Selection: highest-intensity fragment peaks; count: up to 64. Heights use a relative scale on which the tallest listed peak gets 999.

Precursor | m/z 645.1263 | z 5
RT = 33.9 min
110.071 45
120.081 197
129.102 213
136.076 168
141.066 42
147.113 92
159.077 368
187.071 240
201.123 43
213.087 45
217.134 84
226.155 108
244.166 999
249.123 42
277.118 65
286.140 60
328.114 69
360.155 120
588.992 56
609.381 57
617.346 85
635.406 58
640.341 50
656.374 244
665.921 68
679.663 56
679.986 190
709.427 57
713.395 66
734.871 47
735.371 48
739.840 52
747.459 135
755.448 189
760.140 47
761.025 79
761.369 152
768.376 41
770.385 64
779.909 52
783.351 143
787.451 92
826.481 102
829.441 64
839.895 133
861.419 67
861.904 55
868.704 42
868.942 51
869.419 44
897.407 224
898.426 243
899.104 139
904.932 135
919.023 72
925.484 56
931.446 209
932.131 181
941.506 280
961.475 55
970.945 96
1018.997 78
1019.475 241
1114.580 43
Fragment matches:
y1 +K 147.113
y2 +P 244.166
y13 2+ 768.376
y15 2+ +GE 861.419
y16 2+ +S 904.932
y17 2+ +L 961.475
y18 2+ +D 1018.997
y18 3+ 679.663
b2 +DA 187.071
b3 +V 286.140
b6 +TRL 656.374
b7 +G 713.395
b8 +L 826.481
b9 +D 941.506
y1-H2O 129.102
y2-H2O 226.155
a2 159.077
int VT 201.123
int DP 213.087
int DPF 360.155
H immonium 110.071
F immonium 120.081
Candidates, best first:
#1 DAVTRLGLDPFDLSGETHRMHAMQLADPK (prob. 0.99)
Modifications: none
Share of listed intensity explained: 47%
Species: Akkermansia muciniphila

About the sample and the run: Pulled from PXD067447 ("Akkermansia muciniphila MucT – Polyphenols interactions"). Sample from Akkermansia muciniphila ATCC BAA-835. Sample details: strain: MucT (ATCC BAA-835); material: cells; medium: basal medium; treatment: vehicle control; time: 12 h. Protease for the digest: trypsin. Data were collected with HCD fragmentation on Orbitrap Exploris 480.